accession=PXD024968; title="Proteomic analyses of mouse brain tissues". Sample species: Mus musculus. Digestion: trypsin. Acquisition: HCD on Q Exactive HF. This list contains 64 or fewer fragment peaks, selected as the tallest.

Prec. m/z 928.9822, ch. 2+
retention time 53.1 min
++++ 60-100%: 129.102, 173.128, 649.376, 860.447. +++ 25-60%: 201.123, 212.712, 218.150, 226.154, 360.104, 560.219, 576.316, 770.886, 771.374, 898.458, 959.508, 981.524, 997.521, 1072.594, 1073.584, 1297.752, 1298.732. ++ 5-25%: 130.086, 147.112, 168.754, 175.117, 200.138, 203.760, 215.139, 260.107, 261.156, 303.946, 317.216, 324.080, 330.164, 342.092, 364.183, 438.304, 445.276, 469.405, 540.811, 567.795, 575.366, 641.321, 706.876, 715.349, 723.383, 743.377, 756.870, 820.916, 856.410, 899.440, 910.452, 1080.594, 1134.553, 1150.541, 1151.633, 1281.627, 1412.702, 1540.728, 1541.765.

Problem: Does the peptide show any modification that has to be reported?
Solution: No, none.

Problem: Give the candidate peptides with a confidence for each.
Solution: {"SLEDDPKLVHFMQVAK": "secure, 99%"}

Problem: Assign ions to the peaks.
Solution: 649.38 [y11²⁺], 173.13 [a2], 860.45 [y7], 129.10 [y1-H2O], 1297.75 [y11], 201.12 [b2], 770.89 [b13²⁺], 226.15 [internal-PK], 1072.59 [y9], 560.22 [b5], 959.51 [y8], 898.46 [b8], 576.32 [y5], 218.15 [y2], 360.10 [internal-EDD], 997.52 [b9], 723.38 [y6], 575.37 [internal-PKLVH], 438.30 [internal-PKLV], 1540.73 [b13], 342.09 [internal-EDD-H2O], 1412.70 [b12], 317.22 [y3], 567.80 [b10²⁺], 706.88 [y12²⁺], 641.32 [b11²⁺], 200.14 [y2-H2O], 147.11 [y1], 445.28 [y4], 130.09 [y1-NH3], 330.16 [b3], 1281.63 [b11], 260.11 [internal-MQ]